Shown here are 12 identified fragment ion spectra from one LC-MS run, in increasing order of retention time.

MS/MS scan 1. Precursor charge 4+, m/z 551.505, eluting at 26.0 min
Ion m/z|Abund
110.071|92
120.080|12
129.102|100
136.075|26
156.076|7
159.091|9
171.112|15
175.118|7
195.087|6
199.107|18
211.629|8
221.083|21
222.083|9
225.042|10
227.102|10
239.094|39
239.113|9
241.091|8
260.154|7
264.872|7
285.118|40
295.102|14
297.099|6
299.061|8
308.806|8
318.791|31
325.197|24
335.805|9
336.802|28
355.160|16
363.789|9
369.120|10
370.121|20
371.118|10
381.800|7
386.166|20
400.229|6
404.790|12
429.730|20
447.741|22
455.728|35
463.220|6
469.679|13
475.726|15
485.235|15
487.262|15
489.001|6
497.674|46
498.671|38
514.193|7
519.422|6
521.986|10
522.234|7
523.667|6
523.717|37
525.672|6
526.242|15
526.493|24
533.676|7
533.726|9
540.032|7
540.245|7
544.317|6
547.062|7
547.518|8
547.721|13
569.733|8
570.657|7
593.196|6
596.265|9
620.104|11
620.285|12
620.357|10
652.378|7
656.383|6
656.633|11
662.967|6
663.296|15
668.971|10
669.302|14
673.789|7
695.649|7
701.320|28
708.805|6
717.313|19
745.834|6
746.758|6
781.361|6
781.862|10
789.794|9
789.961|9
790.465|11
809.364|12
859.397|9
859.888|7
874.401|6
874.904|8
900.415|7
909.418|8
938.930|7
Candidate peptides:
1. TPEQWKSHRSYSCQVTHE | 0.99
Ion assignments: 285.12 (y_2 +HE), 386.17 (y_3 +T), 485.24 (y_4 +V), 717.31 (y_12 2+), 781.36 (y_13 2+ +K), 874.40 (y_14 2+ +W), 668.97 (y_16 3+ +EQ), 701.32 (y_17 3+ +P), 526.24 (y_17 4+), 199.11 (b_2 +TP), 859.89 (b_14 2+), 909.42 (b_15 2+ +V), 596.27 (y_5-NH3), 708.81 (y_12-NH3 2+), 900.42 (b_15-H2O 2+), 171.11 (a_2), 355.16 (int PEQ), 110.07 (imm H), 136.08 (imm Y), 159.09 (imm W), 526.49 (y_17 4+ M+1), 669.30 (y_16 3+ M+1), 781.86 (y_13 2+ M+1), 874.90 (y_14 2+ M+1)

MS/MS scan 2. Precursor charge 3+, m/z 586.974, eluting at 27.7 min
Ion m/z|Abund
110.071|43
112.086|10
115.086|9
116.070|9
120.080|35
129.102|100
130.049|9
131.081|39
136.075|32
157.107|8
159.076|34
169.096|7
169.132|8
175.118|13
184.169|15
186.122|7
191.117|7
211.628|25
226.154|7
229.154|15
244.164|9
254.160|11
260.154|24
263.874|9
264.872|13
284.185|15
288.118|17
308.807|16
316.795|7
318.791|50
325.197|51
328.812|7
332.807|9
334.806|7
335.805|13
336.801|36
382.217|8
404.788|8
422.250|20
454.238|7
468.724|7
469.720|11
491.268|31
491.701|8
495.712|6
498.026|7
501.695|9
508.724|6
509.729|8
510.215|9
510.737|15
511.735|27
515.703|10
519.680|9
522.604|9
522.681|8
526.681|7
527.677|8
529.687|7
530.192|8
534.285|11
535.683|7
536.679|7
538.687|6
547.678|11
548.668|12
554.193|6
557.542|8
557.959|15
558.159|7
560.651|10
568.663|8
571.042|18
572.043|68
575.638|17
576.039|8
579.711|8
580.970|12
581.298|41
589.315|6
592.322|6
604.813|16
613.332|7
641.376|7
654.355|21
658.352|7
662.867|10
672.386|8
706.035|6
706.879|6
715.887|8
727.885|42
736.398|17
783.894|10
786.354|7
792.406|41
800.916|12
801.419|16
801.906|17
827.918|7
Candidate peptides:
1. SAEFVCKRGYRLSSR | 0.90
Ion assignments: 175.12 (y_1 +R), 613.33 (y_10 2+), 662.87 (y_11 2+ +V), 736.40 (y_12 2+ +F), 491.27 (y_12 3+), 800.92 (y_13 2+ +E), 534.29 (y_13 3+), 557.96 (y_14 3+ +A), 159.08 (b_2 +SA), 288.12 (b_3 +E), 157.11 (y_1-H2O), 382.22 (y_6-H2O 2+), 604.81 (y_10-NH3 2+), 654.36 (y_11-NH3 2+), 727.89 (y_12-NH3 2+), 792.41 (y_13-NH3 2+), 827.92 (y_14-NH3 2+), 783.89 (b_14-H2O 2+), 131.08 (a_2), 580.97 (precursor-H2O 3+), 581.30 (precursor-NH3 3+), 112.09 (imm R-NH3), 120.08 (imm F), 136.08 (imm Y), 801.42 (y_13 2+ M+1)

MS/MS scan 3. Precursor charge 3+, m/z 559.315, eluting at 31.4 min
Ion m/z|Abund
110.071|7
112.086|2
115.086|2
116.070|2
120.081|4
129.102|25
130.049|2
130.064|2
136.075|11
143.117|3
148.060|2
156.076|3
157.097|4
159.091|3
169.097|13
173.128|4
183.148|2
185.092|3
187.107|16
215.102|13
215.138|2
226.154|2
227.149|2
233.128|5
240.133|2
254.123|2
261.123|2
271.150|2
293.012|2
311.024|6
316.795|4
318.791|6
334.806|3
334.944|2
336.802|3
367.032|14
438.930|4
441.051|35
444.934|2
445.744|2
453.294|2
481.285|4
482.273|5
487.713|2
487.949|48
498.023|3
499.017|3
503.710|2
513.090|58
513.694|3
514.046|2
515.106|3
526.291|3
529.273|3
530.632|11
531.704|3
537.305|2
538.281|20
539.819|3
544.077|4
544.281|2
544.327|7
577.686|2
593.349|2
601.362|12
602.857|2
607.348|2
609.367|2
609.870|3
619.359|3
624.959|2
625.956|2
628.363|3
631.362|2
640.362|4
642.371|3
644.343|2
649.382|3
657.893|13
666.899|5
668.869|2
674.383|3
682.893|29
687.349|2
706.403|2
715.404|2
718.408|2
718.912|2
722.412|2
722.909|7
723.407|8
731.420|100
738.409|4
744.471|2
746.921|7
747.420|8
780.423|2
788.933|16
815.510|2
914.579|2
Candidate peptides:
1. VDPYMRVAAKRLKE | 0.99
Ion assignments: 148.06 (y_1 +E), 744.47 (y_6), 815.51 (y_7 +A), 914.58 (y_8 +V), 601.36 (y_10 2+ +MR), 682.89 (y_11 2+ +Y), 731.42 (y_12 2+ +P), 487.95 (y_12 3+), 788.93 (y_13 2+ +D), 526.29 (y_13 3+), 215.10 (b_2 +VD), 130.05 (y_1-H2O), 674.38 (y_11-NH3 2+), 722.41 (y_12-H2O 2+), 722.91 (y_12-NH3 2+), 780.42 (y_13-NH3 2+), 187.11 (a_2), 112.09 (imm R-NH3), 136.08 (imm Y), 723.41 (y_12-NH3 2+ M+1)

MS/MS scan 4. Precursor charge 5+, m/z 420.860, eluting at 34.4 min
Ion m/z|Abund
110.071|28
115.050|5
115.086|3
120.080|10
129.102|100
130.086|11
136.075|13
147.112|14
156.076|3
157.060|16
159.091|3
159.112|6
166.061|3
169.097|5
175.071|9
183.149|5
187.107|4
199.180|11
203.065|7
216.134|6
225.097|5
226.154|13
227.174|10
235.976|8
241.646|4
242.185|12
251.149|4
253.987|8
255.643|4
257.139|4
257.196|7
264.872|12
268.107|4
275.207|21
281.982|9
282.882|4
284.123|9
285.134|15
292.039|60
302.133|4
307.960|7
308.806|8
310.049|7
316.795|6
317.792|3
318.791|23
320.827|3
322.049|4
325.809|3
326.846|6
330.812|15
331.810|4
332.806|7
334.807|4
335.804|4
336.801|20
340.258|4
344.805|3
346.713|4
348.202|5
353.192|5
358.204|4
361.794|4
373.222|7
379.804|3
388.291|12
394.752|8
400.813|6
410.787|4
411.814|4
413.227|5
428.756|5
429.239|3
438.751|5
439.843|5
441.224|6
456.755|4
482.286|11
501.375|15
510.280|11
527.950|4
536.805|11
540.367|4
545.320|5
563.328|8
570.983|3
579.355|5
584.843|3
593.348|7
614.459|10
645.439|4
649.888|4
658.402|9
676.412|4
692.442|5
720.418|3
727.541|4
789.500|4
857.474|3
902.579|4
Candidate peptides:
1. VSDPKFHPLHSKIIIIKK | 0.99
Ion assignments: 147.11 (y_1 +K), 275.21 (y_2 +K), 388.29 (y_3 +I), 501.38 (y_4 +I), 614.46 (y_5 +I), 727.54 (y_6 +I), 540.37 (y_9 2+ +HSK), 645.44 (y_11 2+ +PL), 187.11 (b_2 +VS), 302.13 (b_3 +D), 129.10 (y_1-H2O), 130.09 (y_1-NH3), 257.20 (y_2-H2O), 169.10 (b_2-H2O), 284.12 (b_3-H2O), 159.11 (a_2), 110.07 (imm H), 120.08 (imm F)

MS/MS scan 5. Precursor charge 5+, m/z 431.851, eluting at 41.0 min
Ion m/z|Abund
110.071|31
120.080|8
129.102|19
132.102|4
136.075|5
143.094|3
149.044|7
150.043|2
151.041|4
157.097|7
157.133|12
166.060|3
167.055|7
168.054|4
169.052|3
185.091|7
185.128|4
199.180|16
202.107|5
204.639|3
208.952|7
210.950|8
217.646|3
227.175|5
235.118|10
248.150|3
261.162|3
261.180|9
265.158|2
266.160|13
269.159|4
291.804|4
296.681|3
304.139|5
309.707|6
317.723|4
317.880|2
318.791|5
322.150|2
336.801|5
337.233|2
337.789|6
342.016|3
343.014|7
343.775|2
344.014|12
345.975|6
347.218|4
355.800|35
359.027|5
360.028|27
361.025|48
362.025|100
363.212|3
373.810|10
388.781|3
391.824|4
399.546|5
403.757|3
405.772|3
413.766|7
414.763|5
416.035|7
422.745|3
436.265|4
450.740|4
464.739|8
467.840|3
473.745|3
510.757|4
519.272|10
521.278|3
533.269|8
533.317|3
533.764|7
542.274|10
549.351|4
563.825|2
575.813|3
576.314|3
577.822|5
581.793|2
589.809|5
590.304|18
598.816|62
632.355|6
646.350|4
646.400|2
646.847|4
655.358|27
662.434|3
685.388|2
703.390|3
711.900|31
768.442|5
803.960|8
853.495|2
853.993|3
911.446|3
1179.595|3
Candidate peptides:
1. SPHKVAIIIPFRNRQEHL | 0.99
Ion assignments: 132.10 (y_1 +L), 269.16 (y_2 +H), 598.82 (y_9 2+), 399.55 (y_9 3+), 655.36 (y_10 2+ +I), 711.90 (y_11 2+ +I), 768.44 (y_12 2+ +I), 803.96 (y_13 2+ +A), 853.50 (y_14 2+ +V), 185.09 (b_2 +SP), 322.15 (b_3 +H), 1179.60 (y_9-NH3), 589.81 (y_9-H2O 2+), 590.30 (y_9-NH3 2+), 646.35 (y_10-H2O 2+), 646.85 (y_10-NH3 2+), 703.39 (y_11-NH3 2+), 304.14 (b_3-H2O), 157.10 (a_2), 363.21 (int PHK), 436.27 (int HKVA), 533.32 (int PHKVA), 646.40 (int PHKVAI), 110.07 (imm H), 120.08 (imm F), 853.99 (y_14 2+ M+1)

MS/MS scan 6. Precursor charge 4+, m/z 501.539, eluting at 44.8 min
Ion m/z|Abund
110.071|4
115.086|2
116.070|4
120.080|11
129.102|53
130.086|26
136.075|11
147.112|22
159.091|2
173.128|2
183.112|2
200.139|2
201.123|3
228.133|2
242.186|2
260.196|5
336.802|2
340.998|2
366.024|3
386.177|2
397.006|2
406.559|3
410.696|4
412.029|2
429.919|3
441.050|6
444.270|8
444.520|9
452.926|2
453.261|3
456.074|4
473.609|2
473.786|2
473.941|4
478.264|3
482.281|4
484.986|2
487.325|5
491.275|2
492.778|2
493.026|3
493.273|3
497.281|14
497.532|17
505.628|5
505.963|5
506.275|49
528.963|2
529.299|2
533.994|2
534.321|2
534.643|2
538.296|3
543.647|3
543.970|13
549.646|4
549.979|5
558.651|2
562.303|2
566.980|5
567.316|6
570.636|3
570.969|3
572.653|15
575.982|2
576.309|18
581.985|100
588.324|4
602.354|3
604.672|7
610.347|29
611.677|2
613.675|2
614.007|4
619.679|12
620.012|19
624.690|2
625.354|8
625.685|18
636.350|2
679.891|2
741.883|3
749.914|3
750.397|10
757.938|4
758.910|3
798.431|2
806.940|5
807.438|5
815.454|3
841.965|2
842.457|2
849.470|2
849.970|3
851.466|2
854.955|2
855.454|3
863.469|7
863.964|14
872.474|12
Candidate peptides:
1. NDRMFRIKRALDLNLK | 0.99
Ion assignments: 147.11 (y_1 +K), 260.20 (y_2 +L), 487.33 (y_4 +LN), 602.35 (y_5 +D), 444.27 (y_14 4+), 386.18 (b_3 +NDR), 410.70 (b_6 2+ +MFR), 406.56 (b_9 3+ +IKR), 758.91 (b_12 2+ +ALD), 506.28 (b_12 3+), 815.45 (b_13 2+ +L), 543.97 (b_13 3+), 872.47 (b_14 2+ +N), 581.99 (b_14 3+), 619.68 (b_15 3+ +L), 129.10 (y_1-H2O), 130.09 (y_1-NH3), 242.19 (y_2-H2O), 750.40 (b_12-NH3 2+), 806.94 (b_13-NH3 2+), 863.47 (b_14-H2O 2+), 863.96 (b_14-NH3 2+), 497.28 (precursor-NH3 4+), 200.14 (int LN-CO), 228.13 (int LN), 120.08 (imm F), 444.52 (y_14 4+ M+1), 497.53 (precursor-NH3 4+ M+1), 620.01 (b_15 3+ M+1), 807.44 (b_13-NH3 2+ M+1)

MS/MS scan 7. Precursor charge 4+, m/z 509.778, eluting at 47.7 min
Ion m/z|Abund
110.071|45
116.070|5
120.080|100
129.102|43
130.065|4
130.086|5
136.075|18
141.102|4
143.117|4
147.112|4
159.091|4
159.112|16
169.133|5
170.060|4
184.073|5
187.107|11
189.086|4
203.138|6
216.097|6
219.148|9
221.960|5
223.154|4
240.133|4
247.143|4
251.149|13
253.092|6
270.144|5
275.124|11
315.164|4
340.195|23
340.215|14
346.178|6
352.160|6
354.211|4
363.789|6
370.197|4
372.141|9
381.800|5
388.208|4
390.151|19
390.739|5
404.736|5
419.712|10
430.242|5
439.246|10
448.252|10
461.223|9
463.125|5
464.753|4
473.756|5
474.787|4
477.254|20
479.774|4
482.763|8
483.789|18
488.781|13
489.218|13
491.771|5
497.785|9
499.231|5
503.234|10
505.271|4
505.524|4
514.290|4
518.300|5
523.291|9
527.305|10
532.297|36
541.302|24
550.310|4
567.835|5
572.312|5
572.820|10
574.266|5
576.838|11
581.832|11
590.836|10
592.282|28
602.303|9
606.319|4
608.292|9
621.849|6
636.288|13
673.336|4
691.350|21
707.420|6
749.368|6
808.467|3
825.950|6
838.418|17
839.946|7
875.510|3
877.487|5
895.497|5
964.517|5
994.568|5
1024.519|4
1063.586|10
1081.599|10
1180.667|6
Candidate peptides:
1. EPKRTLTSVSVFVDHHLA | 0.90
Ion assignments: 203.14 (y_2 +LA), 340.20 (y_3 +H), 477.25 (y_4 +H), 592.28 (y_5 +D), 691.35 (y_6 +V), 346.18 (y_6 2+), 838.42 (y_7 +F), 419.71 (y_7 2+), 1024.52 (y_9 +SV), 550.31 (b_10 2+), 574.27 (y_5-H2O), 673.34 (y_6-H2O), 707.42 (b_6-H2O), 354.21 (b_6-H2O 2+), 808.47 (b_7-H2O), 404.74 (b_7-H2O 2+), 895.50 (b_8-H2O), 448.25 (b_8-H2O 2+), 994.57 (b_9-H2O), 497.79 (b_9-H2O 2+), 1081.60 (b_10-H2O), 541.30 (b_10-H2O 2+), 1180.67 (b_11-H2O), 590.84 (b_11-H2O 2+), 839.95 (b_15-H2O 2+), 505.27 (precursor-H2O 4+), 505.52 (precursor-NH3 4+), 159.11 (int SV-CO), 187.11 (int SV), 189.09 (int TS), 219.15 (int VF-CO), 223.15 (int HL-CO), 247.14 (int VF), 251.15 (int HL), 253.09 (int DH), 275.12 (int HH), 352.16 (int VDH), 388.21 (int HHL), 390.15 (int DHH), 489.22 (int VDHH), 499.23 (int FVDH), 503.23 (int DHHL), 110.07 (imm H), 120.08 (imm F)

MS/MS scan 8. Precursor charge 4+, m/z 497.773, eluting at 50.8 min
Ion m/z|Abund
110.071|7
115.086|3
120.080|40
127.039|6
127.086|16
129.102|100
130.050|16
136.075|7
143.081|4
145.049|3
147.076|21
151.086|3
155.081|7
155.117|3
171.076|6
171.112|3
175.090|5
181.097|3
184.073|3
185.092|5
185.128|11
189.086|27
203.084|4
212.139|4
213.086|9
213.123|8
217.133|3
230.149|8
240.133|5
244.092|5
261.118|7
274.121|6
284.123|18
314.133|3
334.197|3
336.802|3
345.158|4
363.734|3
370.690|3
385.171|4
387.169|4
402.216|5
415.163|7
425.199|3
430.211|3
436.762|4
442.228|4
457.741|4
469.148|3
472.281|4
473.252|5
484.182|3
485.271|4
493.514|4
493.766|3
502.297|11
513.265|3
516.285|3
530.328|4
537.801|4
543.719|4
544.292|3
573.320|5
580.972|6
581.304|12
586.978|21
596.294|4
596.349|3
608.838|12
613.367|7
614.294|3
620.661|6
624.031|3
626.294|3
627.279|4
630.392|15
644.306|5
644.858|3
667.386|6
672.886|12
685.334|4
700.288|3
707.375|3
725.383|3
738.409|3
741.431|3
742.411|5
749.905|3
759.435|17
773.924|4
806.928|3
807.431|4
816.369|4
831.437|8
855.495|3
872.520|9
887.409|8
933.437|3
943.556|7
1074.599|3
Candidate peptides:
1. KTPDAMKAAMALEKKLNQ | 0.99
Ion assignments: 147.08 (y_1 +Q), 261.12 (y_2 +N), 502.30 (y_4 +KL), 630.39 (y_5 +K), 759.44 (y_6 +E), 872.52 (y_7 +L), 436.76 (y_7 2+), 943.56 (y_8 +A), 472.28 (y_8 2+), 1074.60 (y_9 +M), 537.80 (y_9 2+), 573.32 (y_10 2+ +A), 608.84 (y_11 2+ +A), 672.89 (y_12 2+ +K), 738.41 (y_13 2+ +M), 773.92 (y_14 2+ +A), 516.29 (y_14 3+), 831.44 (y_15 2+ +D), 586.98 (y_16 3+ +P), 620.66 (y_17 3+ +T), 230.15 (b_2 +KT), 442.23 (b_4 +PD), 513.27 (b_5 +A), 644.31 (b_6 +M), 457.74 (b_9 2+ +KAA), 130.05 (y_1-NH3), 244.09 (y_2-NH3), 485.27 (y_4-NH3), 613.37 (y_5-NH3), 742.41 (y_6-NH3), 855.50 (y_7-NH3), 212.14 (b_2-H2O), 213.12 (b_2-NH3), 425.20 (b_4-NH3), 626.29 (b_6-H2O), 627.28 (b_6-NH3), 493.51 (precursor-NH3 4+), 274.12 (int AAM), 284.12 (int PDA), 314.13 (int TPD), 345.16 (int AAMA), 385.17 (int TPDA), 402.22 (int AMKA), 415.16 (int PDAM), 614.29 (int PDAMKA), 493.77 (precursor-NH3 4+ M+1)

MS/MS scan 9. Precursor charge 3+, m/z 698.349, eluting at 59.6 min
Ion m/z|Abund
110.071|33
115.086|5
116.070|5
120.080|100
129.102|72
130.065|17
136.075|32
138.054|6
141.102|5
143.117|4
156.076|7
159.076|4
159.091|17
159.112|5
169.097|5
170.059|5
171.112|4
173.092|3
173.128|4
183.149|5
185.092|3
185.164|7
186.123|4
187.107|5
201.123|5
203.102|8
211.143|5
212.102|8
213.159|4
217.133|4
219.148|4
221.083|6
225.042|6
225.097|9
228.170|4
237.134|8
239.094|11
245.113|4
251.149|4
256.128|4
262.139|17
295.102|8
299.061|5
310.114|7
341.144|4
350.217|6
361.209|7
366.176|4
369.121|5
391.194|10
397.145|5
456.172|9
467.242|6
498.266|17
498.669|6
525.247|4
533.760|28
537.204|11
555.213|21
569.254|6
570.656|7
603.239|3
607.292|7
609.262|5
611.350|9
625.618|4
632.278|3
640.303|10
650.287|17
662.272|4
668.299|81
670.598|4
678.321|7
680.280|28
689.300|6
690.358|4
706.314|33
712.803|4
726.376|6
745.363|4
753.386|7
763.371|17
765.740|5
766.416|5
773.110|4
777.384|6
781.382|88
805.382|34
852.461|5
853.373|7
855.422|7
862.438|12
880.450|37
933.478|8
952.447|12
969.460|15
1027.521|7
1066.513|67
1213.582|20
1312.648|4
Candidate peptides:
1. DHGSTGILVFPNEDLHVKD | 0.98
Ion assignments: 262.14 (y_2 +KD), 361.21 (y_3 +V), 498.27 (y_4 +H), 611.35 (y_5 +L), 726.38 (y_6 +D), 855.42 (y_7 +E), 969.46 (y_8 +N), 1066.51 (y_9 +P), 533.76 (y_9 2+), 1213.58 (y_10 +F), 607.29 (y_10 2+), 1312.65 (y_11 +V), 310.11 (b_3 +DHG), 397.15 (b_4 +S), 555.21 (b_6 +TG), 668.30 (b_7 +I), 781.38 (b_8 +L), 391.19 (b_8 2+), 880.45 (b_9 +V), 1027.52 (b_10 +F), 245.11 (y_2-NH3), 525.25 (y_9-NH3 2+), 537.20 (b_6-H2O), 650.29 (b_7-H2O), 763.37 (b_8-H2O), 862.44 (b_9-H2O), 225.10 (a_2), 640.30 (a_7), 753.39 (a_8), 852.46 (a_9), 143.12 (int GI-CO), 159.08 (int TG), 171.11 (int GI), 185.16 (int LV-CO), 212.10 (int PN), 213.16 (int LV), 228.17 (int VK), 237.13 (int HV), 251.15 (int LH), 341.14 (int PNE), 350.22 (int LHV), 366.18 (int DLH), 456.17 (int PNED), 569.25 (int PNEDL), 706.31 (int PNEDLH), 110.07 (imm H), 120.08 (imm F)

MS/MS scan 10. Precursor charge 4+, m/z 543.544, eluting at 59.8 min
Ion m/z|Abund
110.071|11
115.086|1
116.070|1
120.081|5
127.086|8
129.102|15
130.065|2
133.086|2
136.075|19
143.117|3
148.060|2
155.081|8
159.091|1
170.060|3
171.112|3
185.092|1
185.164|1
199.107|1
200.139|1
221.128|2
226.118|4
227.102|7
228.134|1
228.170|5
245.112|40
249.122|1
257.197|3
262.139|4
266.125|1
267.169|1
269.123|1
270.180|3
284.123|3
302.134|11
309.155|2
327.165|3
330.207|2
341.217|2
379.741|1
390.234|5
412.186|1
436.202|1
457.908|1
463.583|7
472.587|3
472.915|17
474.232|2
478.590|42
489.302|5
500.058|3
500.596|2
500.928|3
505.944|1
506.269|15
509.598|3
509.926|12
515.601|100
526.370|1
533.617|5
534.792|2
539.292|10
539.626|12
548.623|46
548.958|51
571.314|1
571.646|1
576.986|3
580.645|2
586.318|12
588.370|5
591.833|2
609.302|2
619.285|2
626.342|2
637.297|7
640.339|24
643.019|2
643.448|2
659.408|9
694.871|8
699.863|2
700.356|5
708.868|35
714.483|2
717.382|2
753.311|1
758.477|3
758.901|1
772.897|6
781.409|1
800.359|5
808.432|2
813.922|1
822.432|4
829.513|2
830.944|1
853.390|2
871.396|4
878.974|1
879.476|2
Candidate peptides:
1. ERPRLWVMPNHQVLLGPE | 0.99
Ion assignments: 148.06 (y_1 +E), 245.11 (y_2 +P), 302.13 (y_3 +G), 534.79 (b_8 2+), 640.34 (b_10 2+ +PN), 708.87 (b_11 2+ +H), 472.92 (b_11 3+), 772.90 (b_12 2+ +Q), 515.60 (b_12 3+), 822.43 (b_13 2+ +V), 548.62 (b_13 3+), 878.97 (b_14 2+ +L), 586.32 (b_14 3+), 643.02 (b_16 3+ +LG), 227.10 (y_2-H2O), 284.12 (y_3-H2O), 609.30 (y_11-NH3 2+), 269.12 (b_2-NH3), 699.86 (b_11-H2O 2+), 700.36 (b_11-NH3 2+), 813.92 (b_13-NH3 2+), 539.29 (precursor-NH3 4+), 127.09 (int GP-CO), 143.12 (int LG-CO), 155.08 (int GP), 171.11 (int LG), 200.14 (int QV-CO), 228.13 (int QV), 266.13 (int HQ), 341.22 (int QVL), 110.07 (imm H), 159.09 (imm W), 548.96 (b_13 3+ M+1), 879.48 (b_14 2+ M+1)

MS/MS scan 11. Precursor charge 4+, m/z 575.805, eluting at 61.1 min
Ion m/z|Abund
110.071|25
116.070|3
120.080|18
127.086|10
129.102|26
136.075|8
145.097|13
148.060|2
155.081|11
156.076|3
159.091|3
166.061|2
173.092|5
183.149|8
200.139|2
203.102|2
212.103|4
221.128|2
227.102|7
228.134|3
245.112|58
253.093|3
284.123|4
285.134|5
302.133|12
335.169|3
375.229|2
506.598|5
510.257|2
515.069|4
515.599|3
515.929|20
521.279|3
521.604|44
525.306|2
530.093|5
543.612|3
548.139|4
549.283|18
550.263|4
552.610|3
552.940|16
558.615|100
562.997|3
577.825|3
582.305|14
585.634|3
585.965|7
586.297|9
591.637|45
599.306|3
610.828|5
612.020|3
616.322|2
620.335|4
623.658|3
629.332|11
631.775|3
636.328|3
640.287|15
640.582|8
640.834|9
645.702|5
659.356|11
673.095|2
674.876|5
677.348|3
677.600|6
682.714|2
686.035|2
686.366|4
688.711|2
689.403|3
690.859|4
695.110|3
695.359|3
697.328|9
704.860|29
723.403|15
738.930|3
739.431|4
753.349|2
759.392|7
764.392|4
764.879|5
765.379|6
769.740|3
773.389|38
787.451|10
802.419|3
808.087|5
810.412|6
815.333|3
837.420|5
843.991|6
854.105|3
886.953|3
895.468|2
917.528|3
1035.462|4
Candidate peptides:
1. EERPRLWVMPNHQVLLGPE | 0.99
Ion assignments: 148.06 (y_1 +E), 245.11 (y_2 +P), 302.13 (y_3 +G), 599.31 (b_9 2+), 704.86 (b_11 2+ +PN), 773.39 (b_12 2+ +H), 515.93 (b_12 3+), 837.42 (b_13 2+ +Q), 558.62 (b_13 3+), 886.95 (b_14 2+ +V), 591.64 (b_14 3+), 629.33 (b_15 3+ +L), 686.04 (b_17 3+ +LG), 227.10 (y_2-H2O), 284.12 (y_3-H2O), 764.88 (b_12-NH3 2+), 127.09 (int GP-CO), 155.08 (int GP), 200.14 (int QV-CO), 212.10 (int PN), 228.13 (int QV), 110.07 (imm H), 159.09 (imm W), 686.37 (b_17 3+ M+1), 765.38 (b_12-NH3 2+ M+1)

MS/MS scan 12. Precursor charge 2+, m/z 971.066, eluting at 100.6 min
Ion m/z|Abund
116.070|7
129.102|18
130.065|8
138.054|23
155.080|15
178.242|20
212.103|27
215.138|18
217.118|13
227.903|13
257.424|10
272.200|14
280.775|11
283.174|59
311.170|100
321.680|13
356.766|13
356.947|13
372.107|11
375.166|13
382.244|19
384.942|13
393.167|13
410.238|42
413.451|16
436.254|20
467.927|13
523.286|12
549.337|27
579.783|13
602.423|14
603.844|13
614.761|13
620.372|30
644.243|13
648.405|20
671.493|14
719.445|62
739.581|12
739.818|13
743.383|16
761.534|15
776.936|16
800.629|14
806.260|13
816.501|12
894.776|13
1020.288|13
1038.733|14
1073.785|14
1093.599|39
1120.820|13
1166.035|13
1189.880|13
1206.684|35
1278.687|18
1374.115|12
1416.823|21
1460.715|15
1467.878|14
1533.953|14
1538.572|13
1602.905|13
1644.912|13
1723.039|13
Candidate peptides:
1. APAGPLIVPYNLPLPGGVVP | 0.90
Ion assignments: 116.07 (y_1 +P), 215.14 (y_2 +V), 620.37 (b_7), 719.45 (b_8 +V), 816.50 (b_9 +P), 1093.60 (b_11 +YN), 1206.68 (b_12 +L), 1416.82 (b_14 +PL)

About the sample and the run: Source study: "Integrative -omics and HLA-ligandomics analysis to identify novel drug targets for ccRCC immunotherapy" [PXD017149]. This sample is of Homo sapiens origin. Sample conditions: material: tumor tissue; clinical group: clear cell renal cell carcinoma; extract: HLA class II peptides (Tü39 and L243 immunoprecipitation). Which protease was used? None; the peptides were measured undigested. The measurements used LTQ Orbitrap as the mass spectrometer and HCD for fragmentation.